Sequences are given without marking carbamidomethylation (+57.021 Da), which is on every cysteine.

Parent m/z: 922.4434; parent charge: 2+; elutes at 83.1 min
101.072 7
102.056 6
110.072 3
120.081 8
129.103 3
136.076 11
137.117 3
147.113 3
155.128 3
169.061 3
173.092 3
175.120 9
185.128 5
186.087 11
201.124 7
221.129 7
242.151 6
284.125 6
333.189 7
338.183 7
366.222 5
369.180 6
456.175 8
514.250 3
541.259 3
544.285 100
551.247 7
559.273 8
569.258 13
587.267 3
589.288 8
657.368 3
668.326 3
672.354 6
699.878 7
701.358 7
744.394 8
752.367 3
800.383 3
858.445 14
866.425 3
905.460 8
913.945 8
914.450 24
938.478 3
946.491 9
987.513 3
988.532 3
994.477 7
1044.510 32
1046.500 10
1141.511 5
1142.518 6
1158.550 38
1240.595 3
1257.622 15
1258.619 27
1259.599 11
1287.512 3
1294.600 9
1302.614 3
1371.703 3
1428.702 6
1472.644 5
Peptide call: ATEN[Deamidated]GLVNGENSIPNGTR
Confidence: 99%
Next best: nothing close
Calculated mass: 1842.8708 Da | Intensity explained: 50% | Bond coverage: 10 of 17 | Taxon: Homo sapiens | Order not fixed by the main ion series: A1-T2, E3-L6, G9-E10, P14-N15, G16-T17
Peak annotations: E immonium = 102.056, b2 = 173.092, y1 = 175.120, internal SI = 201.124, b3-H2O = 284.125, y3 = 333.189, b5-H2O = 456.175, y10-NH3^2 = 514.250, y5 = 544.285, a6 = 559.273, b6-H2O = 569.258, b6 = 587.267, y6 = 657.368, b7-H2O = 668.326, y7 = 744.394, b8 = 800.383, y8 = 858.445, y10 = 1044.510, y11 = 1158.550, y12-NH3 = 1240.595, y12 = 1257.622

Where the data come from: The sample under study is from Homo sapiens. Conditions of this sample: material: cultured cells; method: SILAC triplex (light, medium, heavy), Q Exactive HCD DDA; mixed cell types: embryonic stem cells, embryonic stem cell-derived MSC, bone marrow-derived MSC; extract: nuclear protein fraction; fraction: 1. Proteolysis was carried out with trypsin. Fragmentation method: HCD.